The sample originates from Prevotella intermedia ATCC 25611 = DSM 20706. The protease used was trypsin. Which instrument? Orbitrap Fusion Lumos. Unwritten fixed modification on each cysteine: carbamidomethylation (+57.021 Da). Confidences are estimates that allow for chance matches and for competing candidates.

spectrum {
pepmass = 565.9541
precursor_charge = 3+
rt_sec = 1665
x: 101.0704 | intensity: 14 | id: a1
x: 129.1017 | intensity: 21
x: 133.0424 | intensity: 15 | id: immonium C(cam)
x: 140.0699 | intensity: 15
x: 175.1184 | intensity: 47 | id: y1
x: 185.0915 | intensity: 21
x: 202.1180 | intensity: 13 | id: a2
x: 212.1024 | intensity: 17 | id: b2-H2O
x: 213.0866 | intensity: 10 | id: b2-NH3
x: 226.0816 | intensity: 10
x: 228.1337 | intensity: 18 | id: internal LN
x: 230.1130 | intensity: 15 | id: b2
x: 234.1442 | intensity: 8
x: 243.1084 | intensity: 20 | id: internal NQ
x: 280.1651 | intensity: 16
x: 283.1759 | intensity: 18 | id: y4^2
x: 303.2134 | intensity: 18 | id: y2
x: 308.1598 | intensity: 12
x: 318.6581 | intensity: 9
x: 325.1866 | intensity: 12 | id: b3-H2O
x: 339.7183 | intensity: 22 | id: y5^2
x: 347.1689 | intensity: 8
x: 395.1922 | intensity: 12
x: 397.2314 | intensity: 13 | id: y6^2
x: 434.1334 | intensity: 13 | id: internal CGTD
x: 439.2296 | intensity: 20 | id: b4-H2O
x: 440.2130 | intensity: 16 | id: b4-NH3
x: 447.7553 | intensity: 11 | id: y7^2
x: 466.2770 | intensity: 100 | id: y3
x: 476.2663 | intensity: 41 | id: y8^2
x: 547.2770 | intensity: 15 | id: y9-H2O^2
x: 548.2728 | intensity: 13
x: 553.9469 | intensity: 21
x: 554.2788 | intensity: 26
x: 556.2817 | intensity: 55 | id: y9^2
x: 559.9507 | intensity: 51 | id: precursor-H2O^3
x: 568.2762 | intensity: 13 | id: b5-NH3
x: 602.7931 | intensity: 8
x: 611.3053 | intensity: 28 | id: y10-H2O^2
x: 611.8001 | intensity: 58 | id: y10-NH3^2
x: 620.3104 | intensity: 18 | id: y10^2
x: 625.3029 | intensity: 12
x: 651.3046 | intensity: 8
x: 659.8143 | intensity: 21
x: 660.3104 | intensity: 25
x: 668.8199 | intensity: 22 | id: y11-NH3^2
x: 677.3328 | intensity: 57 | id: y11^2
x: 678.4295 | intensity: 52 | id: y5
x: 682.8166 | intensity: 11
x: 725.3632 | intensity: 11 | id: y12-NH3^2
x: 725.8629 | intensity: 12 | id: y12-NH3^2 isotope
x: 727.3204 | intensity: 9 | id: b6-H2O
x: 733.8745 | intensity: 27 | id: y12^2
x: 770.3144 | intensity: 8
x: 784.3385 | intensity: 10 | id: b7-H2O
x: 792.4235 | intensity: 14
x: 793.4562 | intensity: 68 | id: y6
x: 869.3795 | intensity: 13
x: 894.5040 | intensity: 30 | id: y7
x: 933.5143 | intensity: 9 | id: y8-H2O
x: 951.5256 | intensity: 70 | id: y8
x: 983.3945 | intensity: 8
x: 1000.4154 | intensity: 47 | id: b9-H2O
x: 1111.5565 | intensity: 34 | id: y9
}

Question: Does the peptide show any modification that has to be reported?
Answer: No.

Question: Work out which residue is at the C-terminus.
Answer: R, arginine.

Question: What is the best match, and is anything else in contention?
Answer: QTLNQCGTDIVYKR
Confidence: 99%

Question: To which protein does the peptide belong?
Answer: Lipocalin-like domain-containing protein (CTM46_08645, A0A2D3LLL1), residues 111 to 124; the same sequence is also encoded elsewhere (other genes: 9).

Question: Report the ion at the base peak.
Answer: Peak m/z 466.2770 -> y3: the last 3 residues (YKR), charge 1+.

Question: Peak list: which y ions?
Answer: y1, y2, y3, y4, y5, y6, y7, y8, y9, y10, y11 and y12.

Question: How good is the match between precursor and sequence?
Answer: That is an error of -0.3 ppm, since the calculated m/z is 565.9543.